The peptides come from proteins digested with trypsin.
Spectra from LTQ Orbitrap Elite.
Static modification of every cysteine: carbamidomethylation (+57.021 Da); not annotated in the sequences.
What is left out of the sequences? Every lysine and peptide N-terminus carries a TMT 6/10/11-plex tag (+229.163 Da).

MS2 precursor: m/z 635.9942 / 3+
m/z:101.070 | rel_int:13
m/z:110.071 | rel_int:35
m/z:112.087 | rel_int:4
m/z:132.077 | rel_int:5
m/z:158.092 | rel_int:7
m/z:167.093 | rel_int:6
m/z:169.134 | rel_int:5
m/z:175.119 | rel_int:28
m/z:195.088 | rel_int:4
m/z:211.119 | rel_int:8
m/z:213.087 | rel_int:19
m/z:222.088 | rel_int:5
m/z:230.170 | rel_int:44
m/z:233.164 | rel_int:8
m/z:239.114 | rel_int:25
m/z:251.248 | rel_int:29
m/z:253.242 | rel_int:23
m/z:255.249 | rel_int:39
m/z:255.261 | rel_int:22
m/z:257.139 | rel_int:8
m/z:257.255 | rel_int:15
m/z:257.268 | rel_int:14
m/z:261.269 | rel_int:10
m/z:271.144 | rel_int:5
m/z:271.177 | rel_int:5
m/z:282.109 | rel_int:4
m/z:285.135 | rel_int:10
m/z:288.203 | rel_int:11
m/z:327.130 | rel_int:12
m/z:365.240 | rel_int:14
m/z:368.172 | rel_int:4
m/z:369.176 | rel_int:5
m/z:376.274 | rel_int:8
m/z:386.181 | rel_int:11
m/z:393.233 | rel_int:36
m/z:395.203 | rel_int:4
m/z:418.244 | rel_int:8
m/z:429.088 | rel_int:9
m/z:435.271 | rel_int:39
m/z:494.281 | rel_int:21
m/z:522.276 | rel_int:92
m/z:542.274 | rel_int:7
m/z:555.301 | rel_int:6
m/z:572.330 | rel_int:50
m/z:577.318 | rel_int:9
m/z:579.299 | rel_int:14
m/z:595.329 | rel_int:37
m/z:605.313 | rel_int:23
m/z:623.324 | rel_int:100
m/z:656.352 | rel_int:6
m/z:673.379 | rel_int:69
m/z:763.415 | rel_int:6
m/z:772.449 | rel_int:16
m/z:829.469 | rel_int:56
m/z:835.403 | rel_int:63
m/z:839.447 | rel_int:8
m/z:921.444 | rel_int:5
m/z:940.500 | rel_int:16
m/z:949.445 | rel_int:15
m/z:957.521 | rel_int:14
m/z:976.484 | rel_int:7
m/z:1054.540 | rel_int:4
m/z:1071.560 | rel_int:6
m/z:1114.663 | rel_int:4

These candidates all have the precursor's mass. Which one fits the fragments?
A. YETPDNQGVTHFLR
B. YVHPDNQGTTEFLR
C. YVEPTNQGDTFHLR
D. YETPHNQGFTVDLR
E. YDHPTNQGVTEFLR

YETPDNQGVTHFLR, candidate A.

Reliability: 99%
Ion assignments: 101.070 (Q immonium); 110.071 (H immonium); 112.087 (R-NH3 immonium); 158.092 (y1-NH3); 175.119 (y1); 211.119 (int(TH-CO)); 213.087 (int(PD)); 230.170 (tag ion); 239.114 (int(TH)); 257.139 (int(HF-CO)); 271.177 (y2-NH3); 285.135 (int(HF)); 288.203 (y2); 327.130 (int(PDN)); 365.240 (a1); 368.172 (int(THF-H2O)); 386.181 (int(THF)); 393.233 (b1); 395.203 (int(GVTH)); 418.244 (y3-NH3); 435.271 (y3); 494.281 (a2); 522.276 (b2); 555.301 (y4-NH3); 572.330 (y4); 595.329 (a3); 605.313 (b3-H2O); 623.324 (b3); 656.352 (y5-NH3); 673.379 (y5); 772.449 (y6); 829.469 (y7); 835.403 (b5); 940.500 (y8-NH3); 949.445 (b6); 957.521 (y8); 1054.540 (y9-NH3); 1071.560 (y9)